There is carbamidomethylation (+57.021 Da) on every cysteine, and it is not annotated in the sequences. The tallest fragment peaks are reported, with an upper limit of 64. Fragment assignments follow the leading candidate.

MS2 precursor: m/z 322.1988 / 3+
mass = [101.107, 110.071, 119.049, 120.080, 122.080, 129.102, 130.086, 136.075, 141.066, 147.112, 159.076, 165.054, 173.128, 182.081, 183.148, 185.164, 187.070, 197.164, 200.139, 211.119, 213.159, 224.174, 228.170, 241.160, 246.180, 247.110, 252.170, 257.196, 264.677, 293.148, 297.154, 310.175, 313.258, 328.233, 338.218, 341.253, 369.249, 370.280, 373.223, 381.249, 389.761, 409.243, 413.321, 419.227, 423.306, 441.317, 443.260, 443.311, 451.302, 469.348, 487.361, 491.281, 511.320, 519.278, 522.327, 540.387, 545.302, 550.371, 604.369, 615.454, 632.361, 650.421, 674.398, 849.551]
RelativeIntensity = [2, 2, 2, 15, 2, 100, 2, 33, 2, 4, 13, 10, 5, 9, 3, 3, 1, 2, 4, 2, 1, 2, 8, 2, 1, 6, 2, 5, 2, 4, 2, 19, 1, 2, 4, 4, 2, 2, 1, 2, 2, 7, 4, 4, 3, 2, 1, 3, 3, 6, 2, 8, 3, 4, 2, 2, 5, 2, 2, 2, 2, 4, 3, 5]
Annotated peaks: 182.081 y1, 310.175 y2, 409.243 y3, 522.327 y4, 650.421 y5, 389.761 y6++, 849.551 y7, 187.070 b2, 443.260 b4, 293.148 y2-NH3, 381.249 y6-NH3++, 297.154 b3-H2O, 159.076 a2, 328.233 internal AKK, 341.253 internal KLV, 370.280 internal KKL, 441.317 internal AKKL, 469.348 internal KKLV, 101.107 imm(K), 136.075 imm(Y)
Best match: DAKKLVKY
Confidence: 0.99
Also possible: none in contention
Modified residues: none; Error: -0.8 ppm; Matched intensity: 33%; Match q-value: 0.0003; Order not shown by the fragments: none

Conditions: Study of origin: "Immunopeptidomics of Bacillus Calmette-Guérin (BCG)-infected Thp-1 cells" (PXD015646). Experimental condition: organism: Homo sapiens infected with Mycobacterium bovis BCG; strain: THP-1; material: macrophage-like cells (PMA-differentiated); treatment: infection with BCG-GFP; extract: HLA class I-bound peptides (W6/32 immunoprecipitation); fraction: pooled odd HPLC fractions. Take into account that no protease digestion was applied to these peptides. These spectra were measured on Orbitrap Fusion Lumos.